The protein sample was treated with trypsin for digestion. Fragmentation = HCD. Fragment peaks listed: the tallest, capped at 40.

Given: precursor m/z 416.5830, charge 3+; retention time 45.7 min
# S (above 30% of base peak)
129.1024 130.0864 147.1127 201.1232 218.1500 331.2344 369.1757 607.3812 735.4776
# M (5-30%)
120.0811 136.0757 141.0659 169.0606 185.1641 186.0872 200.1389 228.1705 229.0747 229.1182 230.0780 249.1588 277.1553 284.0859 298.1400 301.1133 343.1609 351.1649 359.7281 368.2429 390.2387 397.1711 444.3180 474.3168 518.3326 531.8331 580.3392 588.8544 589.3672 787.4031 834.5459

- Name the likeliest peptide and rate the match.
  ANDLVKYLLAK, probability 0.99

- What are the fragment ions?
  147.11 -> y1 | 218.15 -> y2 | 331.23 -> y3 | 444.32 -> y4 | 607.38 -> y5 | 735.48 -> y6 | 368.24 -> y6++ | 834.55 -> y7 | 474.32 -> y8++ | 531.83 -> y9++ | 588.85 -> y10++ | 186.09 -> b2 | 301.11 -> b3 | 129.10 -> y1-H2O | 130.09 -> y1-NH3 | 200.14 -> y2-H2O | 201.12 -> y2-NH3 | 359.73 -> y6-NH3++ | 580.34 -> y10-NH3++ | 169.06 -> b2-NH3 | 284.09 -> b3-NH3 | 397.17 -> b4-NH3 | 787.40 -> b7-NH3 | 228.17 -> internal-VK | 229.12 -> internal-DL | 230.08 -> internal-ND | 249.16 -> internal-YL-CO | 277.16 -> internal-YL | 343.16 -> internal-NDL | 390.24 -> internal-YLL | 518.33 -> internal-KYLL | 136.08 -> imm. Y